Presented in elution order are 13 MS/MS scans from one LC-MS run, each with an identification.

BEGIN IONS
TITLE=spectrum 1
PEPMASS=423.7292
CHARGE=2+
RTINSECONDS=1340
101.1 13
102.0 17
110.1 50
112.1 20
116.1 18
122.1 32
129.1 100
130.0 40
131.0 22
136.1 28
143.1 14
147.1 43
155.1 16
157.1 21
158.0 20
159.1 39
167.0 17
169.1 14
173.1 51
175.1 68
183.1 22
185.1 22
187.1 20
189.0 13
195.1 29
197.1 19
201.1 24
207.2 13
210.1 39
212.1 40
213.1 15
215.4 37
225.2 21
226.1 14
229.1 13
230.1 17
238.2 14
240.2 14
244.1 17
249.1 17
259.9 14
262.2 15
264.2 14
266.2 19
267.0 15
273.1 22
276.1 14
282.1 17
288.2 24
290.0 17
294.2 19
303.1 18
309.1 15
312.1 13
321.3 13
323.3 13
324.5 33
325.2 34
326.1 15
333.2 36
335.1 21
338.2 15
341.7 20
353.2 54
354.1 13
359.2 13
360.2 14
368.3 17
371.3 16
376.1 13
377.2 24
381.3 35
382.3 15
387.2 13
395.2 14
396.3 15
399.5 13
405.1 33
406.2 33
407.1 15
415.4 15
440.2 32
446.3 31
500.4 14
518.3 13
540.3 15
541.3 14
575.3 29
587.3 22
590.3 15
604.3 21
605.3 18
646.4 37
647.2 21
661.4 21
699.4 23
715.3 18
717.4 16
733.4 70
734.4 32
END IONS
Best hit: ISAGHSFK
Assignment confidence: secure, 99%
Could also be: none close
Precursor mass error: +5.1 ppm
From protein: Uncharacterized protein (Tb11.02.4120, Q385E4)
Position in protein: 225-232
Observed mass: 845.444 Da
Ion assignments: immonium H 110.1; y1-H2O+ 129.1; y1+ 147.1; a2+ 173.1; b2-H2O+ 183.1; b2+ 201.1; a3+ 244.1; y2+ 294.2; y3+ 381.3; y4+ 518.3; y5+ 575.3; y6+ 646.4; y7+ 733.4; y7+ isotope 734.4

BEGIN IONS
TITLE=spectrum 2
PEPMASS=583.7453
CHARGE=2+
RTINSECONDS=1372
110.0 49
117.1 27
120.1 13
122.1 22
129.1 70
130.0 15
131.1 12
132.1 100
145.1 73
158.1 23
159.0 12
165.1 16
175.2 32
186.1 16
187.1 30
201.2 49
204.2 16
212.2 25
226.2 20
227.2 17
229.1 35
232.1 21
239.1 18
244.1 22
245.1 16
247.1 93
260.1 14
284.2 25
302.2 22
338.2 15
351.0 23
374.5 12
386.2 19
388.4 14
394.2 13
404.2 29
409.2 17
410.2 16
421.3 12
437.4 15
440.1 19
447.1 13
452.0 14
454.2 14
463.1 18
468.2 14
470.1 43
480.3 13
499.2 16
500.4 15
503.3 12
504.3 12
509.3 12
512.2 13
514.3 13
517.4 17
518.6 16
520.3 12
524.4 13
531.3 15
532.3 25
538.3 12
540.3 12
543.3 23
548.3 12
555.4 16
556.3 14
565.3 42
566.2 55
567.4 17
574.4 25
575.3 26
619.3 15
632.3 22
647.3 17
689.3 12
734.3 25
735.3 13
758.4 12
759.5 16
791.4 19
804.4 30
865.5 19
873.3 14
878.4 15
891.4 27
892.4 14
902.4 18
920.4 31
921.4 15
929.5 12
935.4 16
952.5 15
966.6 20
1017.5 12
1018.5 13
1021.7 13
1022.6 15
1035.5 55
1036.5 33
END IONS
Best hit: SGSGDKSDGEDL
Assignment confidence: secure, 99%
Could also be: none close
Precursor mass error: +2.2 ppm
From protein: Uncharacterized protein (Tb09.211.3000, Q38DK6)
Position in protein: 429-440
Observed mass: 1165.476 Da
Ion assignments: a2+ 117.1; y1+ 132.1; b2+ 145.1; a3+ 204.2; y2-H2O+ 229.1; b3+ 232.1; y2+ 247.1; b5-H2O+ 386.2; b5+ 404.2; b6-H2O+ 514.3; b6+ 532.3; y11++ 540.3; y5+ 548.3; b7+ 619.3; b8+ 734.3; b8+ isotope 735.3; b9+ 791.4; y8+ 878.4; b10-H2O+ 902.4; b10+ 920.4; b10+ isotope 921.4; y9+ 935.4; y10+ 1022.6; b11+ 1035.5; b11+ isotope 1036.5

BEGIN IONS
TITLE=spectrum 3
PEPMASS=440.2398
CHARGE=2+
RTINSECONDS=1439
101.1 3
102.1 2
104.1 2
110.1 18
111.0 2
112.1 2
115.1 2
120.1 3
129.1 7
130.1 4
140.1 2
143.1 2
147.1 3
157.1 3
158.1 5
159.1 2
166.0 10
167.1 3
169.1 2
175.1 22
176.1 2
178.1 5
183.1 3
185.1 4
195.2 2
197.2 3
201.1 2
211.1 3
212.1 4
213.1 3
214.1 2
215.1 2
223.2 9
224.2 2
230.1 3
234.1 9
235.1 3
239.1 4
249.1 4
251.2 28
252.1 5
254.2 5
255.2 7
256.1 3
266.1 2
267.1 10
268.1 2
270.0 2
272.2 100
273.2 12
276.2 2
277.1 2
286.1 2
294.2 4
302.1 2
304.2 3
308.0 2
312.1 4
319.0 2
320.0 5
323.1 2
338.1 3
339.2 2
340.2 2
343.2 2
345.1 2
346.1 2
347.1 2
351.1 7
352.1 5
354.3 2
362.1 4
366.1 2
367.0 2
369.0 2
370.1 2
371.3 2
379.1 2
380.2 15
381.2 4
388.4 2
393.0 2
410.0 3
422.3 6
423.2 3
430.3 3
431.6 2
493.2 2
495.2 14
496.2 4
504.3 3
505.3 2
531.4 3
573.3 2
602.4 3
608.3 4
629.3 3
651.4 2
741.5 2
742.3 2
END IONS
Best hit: LHEIDPR
Assignment confidence: probable, 95%
Could also be: none close
Precursor mass error: +4.6 ppm
From protein: Aconitate hydratase (Tb10.61.2880, Q388J9)
Position in protein: 37-43
Observed mass: 878.465 Da
Ion assignments: immonium H 110.1; y1+ 175.1; a2+ 223.2; b2-NH3+ 234.1; b2+ 251.2; y2-NH3+ 255.2; y2+ 272.2; b3-H2O+ 362.1; b3+ 380.2; b3+ isotope 381.2; b5+ 608.3; y5+ 629.3

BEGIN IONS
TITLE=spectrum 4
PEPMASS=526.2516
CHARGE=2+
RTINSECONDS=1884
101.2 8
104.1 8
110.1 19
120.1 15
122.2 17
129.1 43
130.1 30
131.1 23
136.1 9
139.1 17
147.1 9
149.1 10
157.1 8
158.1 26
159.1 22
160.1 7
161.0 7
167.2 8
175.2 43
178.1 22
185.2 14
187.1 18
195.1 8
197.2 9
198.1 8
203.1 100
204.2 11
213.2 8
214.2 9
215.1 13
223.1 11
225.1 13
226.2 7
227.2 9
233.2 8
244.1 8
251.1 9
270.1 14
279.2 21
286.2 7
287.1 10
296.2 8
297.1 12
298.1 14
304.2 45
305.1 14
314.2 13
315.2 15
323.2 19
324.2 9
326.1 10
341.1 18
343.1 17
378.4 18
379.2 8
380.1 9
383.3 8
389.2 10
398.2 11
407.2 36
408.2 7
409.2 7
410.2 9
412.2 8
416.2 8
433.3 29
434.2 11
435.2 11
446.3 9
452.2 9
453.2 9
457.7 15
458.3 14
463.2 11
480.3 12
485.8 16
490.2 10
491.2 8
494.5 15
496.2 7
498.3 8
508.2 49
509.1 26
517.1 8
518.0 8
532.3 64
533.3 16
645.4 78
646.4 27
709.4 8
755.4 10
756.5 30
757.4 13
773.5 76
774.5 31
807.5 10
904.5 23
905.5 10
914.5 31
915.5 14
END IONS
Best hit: M[Oxidation]MQIVEER
Assignment confidence: secure, 98%
Could also be: none close
Precursor mass error: +4.6 ppm
From protein: RNA-editing substrate-binding complex 8 protein HEAT repeats domain-containing protein (Tb10.6k15.0150, Q389W4)
Position in protein: 212-219
Observed mass: 1050.489 Da
Ion assignments: immonium M 104.1; a1+ 120.1; y1-H2O+ 157.1; y1-NH3+ 158.1; y1+ 175.2; a2+ 251.1; b2+ 279.2; y2-H2O+ 286.2; y2+ 304.2; y5++ 323.2; b3-H2O+ 389.2; b3+ 407.2; b3+ isotope 408.2; y3-NH3+ 416.2; y3+ 433.3; y3+ isotope 434.2; y4+ 532.3; y4+ isotope 533.3; y5+ 645.4; y5+ isotope 646.4; y6-H2O+ 755.4; y6-NH3+ 756.5; y6-NH3+ isotope 757.4; y6+ 773.5; y6+ isotope 774.5; y7+ 904.5; y7+ isotope 905.5

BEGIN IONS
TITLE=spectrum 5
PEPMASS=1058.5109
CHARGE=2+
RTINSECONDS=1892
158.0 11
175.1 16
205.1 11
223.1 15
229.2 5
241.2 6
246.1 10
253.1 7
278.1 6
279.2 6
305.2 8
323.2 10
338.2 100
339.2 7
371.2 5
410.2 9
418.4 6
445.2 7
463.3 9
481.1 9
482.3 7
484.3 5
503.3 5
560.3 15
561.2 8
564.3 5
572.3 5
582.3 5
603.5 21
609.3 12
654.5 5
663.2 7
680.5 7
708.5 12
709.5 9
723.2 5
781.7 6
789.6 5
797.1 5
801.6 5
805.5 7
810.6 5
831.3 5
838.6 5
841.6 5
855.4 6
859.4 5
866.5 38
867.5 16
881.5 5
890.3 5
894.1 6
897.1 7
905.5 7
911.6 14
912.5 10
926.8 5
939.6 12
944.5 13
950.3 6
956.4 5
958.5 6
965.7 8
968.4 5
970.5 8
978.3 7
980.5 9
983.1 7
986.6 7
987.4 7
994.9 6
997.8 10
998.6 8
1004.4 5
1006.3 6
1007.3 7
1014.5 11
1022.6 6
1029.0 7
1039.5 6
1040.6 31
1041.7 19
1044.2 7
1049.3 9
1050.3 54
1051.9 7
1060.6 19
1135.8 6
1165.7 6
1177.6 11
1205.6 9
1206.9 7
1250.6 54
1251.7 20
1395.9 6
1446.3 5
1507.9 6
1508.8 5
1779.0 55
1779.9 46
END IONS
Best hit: YNNYVREPVDKEGVDYR
Assignment confidence: secure, 99%
Could also be: none close
Precursor mass error: +2.4 ppm
From protein: Complex 1 LYR protein domain-containing protein (Tb10.61.1790, Q388C0)
Position in protein: 134-150
Observed mass: 2115.007 Da
Ion assignments: y1-NH3+ 158.0; y1+ 175.1; b2+ 278.1; y2+ 338.2; y5+ 609.3; b5+ 654.5; b6+ 810.6; y7+ 866.5; y7+ isotope 867.5; b7+ 939.6; prec-H2O++ 1049.3; y10+ 1177.6; b10+ 1250.6; b10+ isotope 1251.7; b12+ 1507.9; b12+ isotope 1508.8; b15+ 1779.0; b15+ isotope 1779.9

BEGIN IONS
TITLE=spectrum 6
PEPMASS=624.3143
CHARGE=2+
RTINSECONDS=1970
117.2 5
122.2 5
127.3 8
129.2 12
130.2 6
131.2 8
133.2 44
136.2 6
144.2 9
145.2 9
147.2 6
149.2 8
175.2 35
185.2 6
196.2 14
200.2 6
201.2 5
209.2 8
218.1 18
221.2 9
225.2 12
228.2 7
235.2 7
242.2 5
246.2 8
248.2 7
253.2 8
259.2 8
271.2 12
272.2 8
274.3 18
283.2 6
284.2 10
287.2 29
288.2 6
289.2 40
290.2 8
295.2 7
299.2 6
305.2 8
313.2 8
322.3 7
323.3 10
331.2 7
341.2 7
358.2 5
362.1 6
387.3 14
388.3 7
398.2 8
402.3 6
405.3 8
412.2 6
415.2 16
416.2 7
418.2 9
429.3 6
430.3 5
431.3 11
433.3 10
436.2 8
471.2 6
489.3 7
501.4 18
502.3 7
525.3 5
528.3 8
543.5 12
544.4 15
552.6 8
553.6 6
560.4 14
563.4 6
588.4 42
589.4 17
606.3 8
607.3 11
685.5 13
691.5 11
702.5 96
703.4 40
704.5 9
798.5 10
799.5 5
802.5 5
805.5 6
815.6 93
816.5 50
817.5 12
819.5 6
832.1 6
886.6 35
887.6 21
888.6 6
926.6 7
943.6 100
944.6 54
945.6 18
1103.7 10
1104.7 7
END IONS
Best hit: GSC[Carbamidomethyl]GALNSNIVR
Assignment confidence: secure, 99%
Could also be: none close
Precursor mass error: +4.2 ppm
Observed mass: 1246.614 Da
Ion assignments: a2+ 117.2; b2-H2O+ 127.3; b2+ 145.2; y1+ 175.2; y2+ 274.3; b3-H2O+ 287.2; b3+ 305.2; b4+ 362.1; y3+ 387.3; a5+ 405.3; b5-H2O+ 415.2; b5+ 433.3; y4+ 501.4; y4+ isotope 502.3; b6-H2O+ 528.3; y10-H2O++ 543.5; y5+ 588.4; y5+ isotope 589.4; y6-NH3+ 685.5; y6+ 702.5; y6+ isotope 703.4; y7-NH3+ 798.5; y7-NH3+ isotope 799.5; y7+ 815.6; y7+ isotope 816.5; y8+ 886.6; y8+ isotope 887.6; y9-NH3+ 926.6; y9+ 943.6; y9+ isotope 944.6; y10+ 1103.7; y10+ isotope 1104.7

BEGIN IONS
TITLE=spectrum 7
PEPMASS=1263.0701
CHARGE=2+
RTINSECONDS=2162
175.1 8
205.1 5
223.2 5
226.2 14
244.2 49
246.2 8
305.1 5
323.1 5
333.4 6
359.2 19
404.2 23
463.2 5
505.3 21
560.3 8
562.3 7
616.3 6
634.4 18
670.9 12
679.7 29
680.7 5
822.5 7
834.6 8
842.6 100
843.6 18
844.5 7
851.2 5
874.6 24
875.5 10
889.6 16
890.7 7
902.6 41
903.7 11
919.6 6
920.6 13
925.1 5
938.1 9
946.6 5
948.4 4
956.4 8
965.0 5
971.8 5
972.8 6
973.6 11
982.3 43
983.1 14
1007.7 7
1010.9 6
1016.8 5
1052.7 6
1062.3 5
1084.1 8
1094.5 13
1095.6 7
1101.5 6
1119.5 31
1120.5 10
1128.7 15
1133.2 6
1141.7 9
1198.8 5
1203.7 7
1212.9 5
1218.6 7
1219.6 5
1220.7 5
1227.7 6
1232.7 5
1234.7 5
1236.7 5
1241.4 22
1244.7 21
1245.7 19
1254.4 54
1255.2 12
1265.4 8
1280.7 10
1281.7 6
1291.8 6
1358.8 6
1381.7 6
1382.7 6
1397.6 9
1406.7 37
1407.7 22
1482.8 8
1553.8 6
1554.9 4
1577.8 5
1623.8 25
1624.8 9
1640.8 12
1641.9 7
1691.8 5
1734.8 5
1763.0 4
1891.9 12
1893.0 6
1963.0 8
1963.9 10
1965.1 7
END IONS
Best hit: TTRPPYSVPEYDGNNAEETC[Carbamidomethyl]PK
Assignment confidence: secure, 99%
Could also be: none close
Precursor mass error: +3.2 ppm
From protein: Flagellum targeting protein kharon1 (Tb10.6k15.1500, Q38A80)
Position in protein: 167-188
Observed mass: 2524.126 Da
Ion assignments: a2+ 175.1; y2-H2O+ 226.2; y2+ 244.2; b3+ 359.2; y3+ 404.2; y4+ 505.3; y5-H2O+ 616.3; y5+ 634.4; y7+ 834.6; a8+ 874.6; b8+ 902.6; b8+ isotope 903.7; y8+ 948.4; y19++ 1084.1; y10-H2O+ 1101.5; y10+ 1119.5; y10+ isotope 1120.5; b10+ 1128.7; b20++ 1141.7; y11+ 1234.7; prec-H2O++ 1254.4; b11+ 1291.8; y12+ 1397.6; b12+ 1406.7; b12+ isotope 1407.7; b14+ 1577.8; y14+ 1623.8; y14+ isotope 1624.8; b15+ 1691.8; a16+ 1734.8; b17+ 1891.9; b17+ isotope 1893.0

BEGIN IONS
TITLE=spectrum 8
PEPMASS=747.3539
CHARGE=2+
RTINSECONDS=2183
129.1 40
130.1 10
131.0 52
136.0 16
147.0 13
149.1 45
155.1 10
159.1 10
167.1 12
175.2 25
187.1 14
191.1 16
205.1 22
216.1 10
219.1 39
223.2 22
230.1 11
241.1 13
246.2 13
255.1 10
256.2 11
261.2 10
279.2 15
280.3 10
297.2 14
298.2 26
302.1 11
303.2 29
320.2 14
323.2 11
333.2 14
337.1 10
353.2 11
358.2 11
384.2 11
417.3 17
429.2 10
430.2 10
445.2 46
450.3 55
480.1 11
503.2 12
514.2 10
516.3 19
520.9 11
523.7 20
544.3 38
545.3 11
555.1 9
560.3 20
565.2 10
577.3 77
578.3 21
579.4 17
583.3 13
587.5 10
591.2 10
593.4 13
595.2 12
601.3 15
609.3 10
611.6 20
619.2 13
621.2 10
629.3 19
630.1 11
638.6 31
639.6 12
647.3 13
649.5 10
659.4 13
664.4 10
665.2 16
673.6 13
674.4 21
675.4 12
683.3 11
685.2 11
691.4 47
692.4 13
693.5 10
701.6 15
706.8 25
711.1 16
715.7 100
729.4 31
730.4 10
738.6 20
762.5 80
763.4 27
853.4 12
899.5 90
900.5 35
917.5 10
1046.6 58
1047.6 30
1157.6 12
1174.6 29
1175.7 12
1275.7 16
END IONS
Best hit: M[Oxidation]ATQFHANPFSAR
Assignment confidence: secure, 99%
Could also be: none close
Precursor mass error: +3.4 ppm
From protein: NADH dehydrogenase [ubiquinone] 1 alpha subcomplex assembly factor 3 (Tb11.01.1500, Q383V4)
Position in protein: 238-250
Observed mass: 1492.693 Da
Ion assignments: y1+ 175.2; a2+ 191.1; b2+ 219.1; y2+ 246.2; b3-H2O+ 302.1; b3+ 320.2; y3+ 333.2; b4-H2O+ 430.2; y8++ 450.3; y5+ 577.3; b5+ 595.2; y11++ 638.6; y6+ 691.4; y6+ isotope 692.4; prec-H2O++ 738.6; y7+ 762.5; y7+ isotope 763.4; y8+ 899.5; y8+ isotope 900.5; b8+ 917.5; y9+ 1046.6; y9+ isotope 1047.6; y10-NH3+ 1157.6; y10+ 1174.6; y10+ isotope 1175.7; y11+ 1275.7

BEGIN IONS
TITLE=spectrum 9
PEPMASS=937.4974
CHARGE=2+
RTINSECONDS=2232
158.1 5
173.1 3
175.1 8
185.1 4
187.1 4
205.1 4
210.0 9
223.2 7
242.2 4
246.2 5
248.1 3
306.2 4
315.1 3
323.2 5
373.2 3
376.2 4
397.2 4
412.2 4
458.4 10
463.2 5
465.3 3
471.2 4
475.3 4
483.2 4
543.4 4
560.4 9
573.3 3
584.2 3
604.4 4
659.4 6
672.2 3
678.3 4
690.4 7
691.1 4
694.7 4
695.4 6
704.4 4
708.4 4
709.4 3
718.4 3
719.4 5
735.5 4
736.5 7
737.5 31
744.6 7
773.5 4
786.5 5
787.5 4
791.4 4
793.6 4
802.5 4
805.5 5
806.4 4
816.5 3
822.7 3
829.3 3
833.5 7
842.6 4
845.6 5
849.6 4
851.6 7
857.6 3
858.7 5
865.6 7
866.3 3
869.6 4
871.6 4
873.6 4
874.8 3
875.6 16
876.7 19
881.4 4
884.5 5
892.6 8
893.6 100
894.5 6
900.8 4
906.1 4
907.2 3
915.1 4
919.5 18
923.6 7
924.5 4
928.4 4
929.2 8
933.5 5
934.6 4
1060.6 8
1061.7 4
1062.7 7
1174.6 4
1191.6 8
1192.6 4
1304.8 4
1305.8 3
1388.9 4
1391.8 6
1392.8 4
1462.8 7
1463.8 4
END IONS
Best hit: IASDVSLQHHNVDALVR
Assignment confidence: probable, 90%
Could also be: none close
Precursor mass error: -0.2 ppm
From protein: RRM domain-containing protein (Tb05.1P6.80, Q57ZS9)
Position in protein: 131-147
Observed mass: 1872.980 Da
Ion assignments: y1+ 175.1; b2+ 185.1; y4+ 458.4; y7+ 786.5; b9-H2O+ 933.5

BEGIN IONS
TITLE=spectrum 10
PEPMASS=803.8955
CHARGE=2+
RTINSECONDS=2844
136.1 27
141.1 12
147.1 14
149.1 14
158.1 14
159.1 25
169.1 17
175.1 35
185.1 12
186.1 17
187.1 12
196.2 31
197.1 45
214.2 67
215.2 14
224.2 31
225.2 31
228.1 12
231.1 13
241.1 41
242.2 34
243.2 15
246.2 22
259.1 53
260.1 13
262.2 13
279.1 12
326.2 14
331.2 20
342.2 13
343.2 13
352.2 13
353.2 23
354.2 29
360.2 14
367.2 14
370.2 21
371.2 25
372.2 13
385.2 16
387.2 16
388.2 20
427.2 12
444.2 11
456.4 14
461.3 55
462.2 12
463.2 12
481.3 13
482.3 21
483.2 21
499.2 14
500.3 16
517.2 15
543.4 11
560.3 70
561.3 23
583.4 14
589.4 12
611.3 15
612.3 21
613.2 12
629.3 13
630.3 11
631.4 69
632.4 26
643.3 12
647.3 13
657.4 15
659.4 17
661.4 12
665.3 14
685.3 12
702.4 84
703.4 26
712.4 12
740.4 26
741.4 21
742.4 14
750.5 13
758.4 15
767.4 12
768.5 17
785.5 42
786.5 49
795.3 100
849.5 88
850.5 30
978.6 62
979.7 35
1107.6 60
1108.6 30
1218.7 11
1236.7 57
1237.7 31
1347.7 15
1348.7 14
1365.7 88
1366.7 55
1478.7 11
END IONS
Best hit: QLEEEEFAAVTNAR
Assignment confidence: secure, 99%
Could also be: none close
Precursor mass error: +8.1 ppm
From protein: DUF2779 domain-containing protein (Tb11.02.4660, Q384Y7)
Position in protein: 715-728
Observed mass: 1605.776 Da
Ion assignments: y1+ 175.1; a2+ 214.2; b2-H2O+ 224.2; b2-NH3+ 225.2; y2-H2O+ 228.1; y2+ 246.2; y3-H2O+ 342.2; a3+ or y3-NH3+ 343.2; b3-H2O+ 353.2; b3-NH3+ 354.2; y3+ 360.2; b3+ 371.2; y4-NH3+ 444.2; y4+ 461.3; y4+ isotope 462.2; b4-H2O+ 482.3; b4+ 500.3; y5-NH3+ 543.4; y5+ 560.3; y5+ isotope 561.3; b5-H2O+ 611.3; b5-NH3+ 612.3; b5+ 629.3; y6+ 631.4; y6+ isotope 632.4; y7+ 702.4; y7+ isotope 703.4; b6+ 758.4; prec-H2O++ 795.3; y8+ 849.5; y8+ isotope 850.5; y9+ 978.6; y9+ isotope 979.7; y10+ 1107.6; y10+ isotope 1108.6; y11+ 1236.7; y11+ isotope 1237.7; y12-H2O+ 1347.7; y12+ 1365.7; y12+ isotope 1366.7; y13+ 1478.7

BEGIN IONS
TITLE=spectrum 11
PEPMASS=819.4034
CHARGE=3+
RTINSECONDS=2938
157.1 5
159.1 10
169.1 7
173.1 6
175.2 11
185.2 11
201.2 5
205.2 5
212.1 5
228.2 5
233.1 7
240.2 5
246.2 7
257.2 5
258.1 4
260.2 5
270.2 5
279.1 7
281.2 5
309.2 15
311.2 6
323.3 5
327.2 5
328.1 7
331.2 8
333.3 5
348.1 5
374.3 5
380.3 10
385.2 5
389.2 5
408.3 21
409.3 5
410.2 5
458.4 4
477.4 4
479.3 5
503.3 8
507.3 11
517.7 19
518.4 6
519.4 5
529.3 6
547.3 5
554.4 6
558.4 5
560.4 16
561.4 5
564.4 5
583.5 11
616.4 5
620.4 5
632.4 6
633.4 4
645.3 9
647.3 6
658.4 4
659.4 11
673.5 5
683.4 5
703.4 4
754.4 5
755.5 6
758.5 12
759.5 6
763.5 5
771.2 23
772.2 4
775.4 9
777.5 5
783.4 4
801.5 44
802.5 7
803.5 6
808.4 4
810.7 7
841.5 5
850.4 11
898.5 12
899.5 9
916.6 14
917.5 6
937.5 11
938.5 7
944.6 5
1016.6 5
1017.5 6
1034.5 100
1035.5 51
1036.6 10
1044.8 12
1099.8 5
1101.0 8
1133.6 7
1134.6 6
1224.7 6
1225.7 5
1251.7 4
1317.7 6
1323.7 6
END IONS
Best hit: GTPYGAQQLPPNVVPSSMEEAQR
Assignment confidence: secure, 99%
Could also be: none close
Precursor mass error: +3.3 ppm
From protein: Uncharacterized protein (30M24.380, Q586P5)
Position in protein: 294-316
Observed mass: 2455.188 Da
Ion assignments: b2+ 159.1; y1+ 175.2; a3+ 228.2; y3+ 374.3; y4+ 503.3; b10++ 507.3; b6-H2O+ 529.3; b6+ 547.3; y5+ 632.4; y6+ 763.5; y14++ 771.2; a8+ 775.4; y7+ 850.4; b9-H2O+ 898.5; b9+ 916.6; b9+ isotope 917.5; y8+ 937.5; y8+ isotope 938.5; y9+ 1034.5; y9+ isotope 1035.5; y20++ 1101.0; y10+ 1133.6; y10+ isotope 1134.6; b12+ 1224.7; b12+ isotope 1225.7; b13+ 1323.7

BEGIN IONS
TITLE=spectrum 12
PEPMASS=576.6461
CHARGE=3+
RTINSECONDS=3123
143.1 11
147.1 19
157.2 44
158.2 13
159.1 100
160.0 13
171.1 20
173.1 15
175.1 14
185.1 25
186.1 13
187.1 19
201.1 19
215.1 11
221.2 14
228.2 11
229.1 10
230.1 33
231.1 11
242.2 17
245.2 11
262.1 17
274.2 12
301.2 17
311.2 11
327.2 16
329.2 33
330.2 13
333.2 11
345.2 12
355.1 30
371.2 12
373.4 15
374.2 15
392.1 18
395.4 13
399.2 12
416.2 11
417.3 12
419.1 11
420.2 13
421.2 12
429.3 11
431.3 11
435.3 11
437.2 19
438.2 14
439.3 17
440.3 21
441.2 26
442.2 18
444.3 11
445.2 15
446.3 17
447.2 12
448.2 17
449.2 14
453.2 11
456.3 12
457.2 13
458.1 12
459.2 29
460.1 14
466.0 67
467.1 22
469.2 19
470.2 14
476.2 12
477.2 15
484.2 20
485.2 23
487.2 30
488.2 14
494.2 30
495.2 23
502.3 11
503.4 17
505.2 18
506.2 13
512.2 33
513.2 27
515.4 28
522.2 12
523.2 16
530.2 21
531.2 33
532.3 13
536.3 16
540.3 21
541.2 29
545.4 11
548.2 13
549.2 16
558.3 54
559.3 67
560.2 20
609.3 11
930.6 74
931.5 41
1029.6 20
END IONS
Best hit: ALWSAAVVPSHDVTFK
Assignment confidence: secure, 99%
Could also be: none close
Precursor mass error: +7.1 ppm
From protein: Uncharacterized protein (Tb05.27M3.474, Q57Z60)
Position in protein: 2819-2834
Observed mass: 1726.916 Da
Ion assignments: y1+ 147.1; a2+ 157.2; immonium W 159.1; b2+ 185.1; b3+ 371.2; y3+ 395.4; y8++ 466.0; y4+ 494.2; y9++ or y14+++ 515.4; y5+ 609.3; y8+ 930.6; y8+ isotope 931.5; y9+ 1029.6

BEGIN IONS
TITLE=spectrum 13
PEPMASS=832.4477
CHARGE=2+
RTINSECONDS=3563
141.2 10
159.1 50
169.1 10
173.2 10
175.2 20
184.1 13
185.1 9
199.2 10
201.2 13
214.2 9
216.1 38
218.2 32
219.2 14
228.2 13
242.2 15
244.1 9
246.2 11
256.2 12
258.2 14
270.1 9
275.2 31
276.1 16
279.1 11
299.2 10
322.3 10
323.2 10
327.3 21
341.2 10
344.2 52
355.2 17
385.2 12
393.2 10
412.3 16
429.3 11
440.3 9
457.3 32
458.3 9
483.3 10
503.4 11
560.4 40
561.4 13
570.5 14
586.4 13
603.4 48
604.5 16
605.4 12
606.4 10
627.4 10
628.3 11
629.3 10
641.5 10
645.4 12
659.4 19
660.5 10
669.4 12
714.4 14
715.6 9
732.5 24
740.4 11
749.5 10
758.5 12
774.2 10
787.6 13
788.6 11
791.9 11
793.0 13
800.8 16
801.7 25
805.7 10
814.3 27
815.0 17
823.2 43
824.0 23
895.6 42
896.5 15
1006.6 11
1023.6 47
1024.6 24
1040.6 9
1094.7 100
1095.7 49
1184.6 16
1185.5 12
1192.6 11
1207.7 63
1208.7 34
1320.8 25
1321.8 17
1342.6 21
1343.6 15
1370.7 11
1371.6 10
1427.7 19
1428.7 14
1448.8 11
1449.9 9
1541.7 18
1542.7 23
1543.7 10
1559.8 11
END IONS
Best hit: SQQLLAQYEPLAFR
Assignment confidence: secure, 99%
Could also be: none close
Precursor mass error: +4.7 ppm
From protein: Uncharacterized protein (Tb11.01.1930, Q383R2)
Position in protein: 95-108
Observed mass: 1662.881 Da
Ion assignments: y1+ 175.2; b2-NH3+ 199.2; b2+ 216.1; y2+ 322.3; b3-NH3+ 327.3; b3+ 344.2; y3+ 393.2; a4+ 429.3; b4-NH3+ 440.3; b4+ 457.3; b4+ isotope 458.3; b5+ 570.5; y5-NH3+ 586.4; y5+ 603.4; y5+ isotope 604.5; b6+ 641.5; y6+ 732.5; prec-H2O++ 823.2; y7+ 895.6; y7+ isotope 896.5; y8-NH3+ 1006.6; y8+ 1023.6; y8+ isotope 1024.6; y9+ 1094.7; y9+ isotope 1095.7; y10+ 1207.7; y10+ isotope 1208.7; y11+ 1320.8; y11+ isotope 1321.8; y12+ 1448.8; y12+ isotope 1449.9

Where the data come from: The sample comes from Trypanosoma brucei. Protease used: trypsin. Instrument used: Orbitrap Fusion Lumos. Fragmentation used: HCD. The fragment scans are low resolution (about ±0.5 m/z).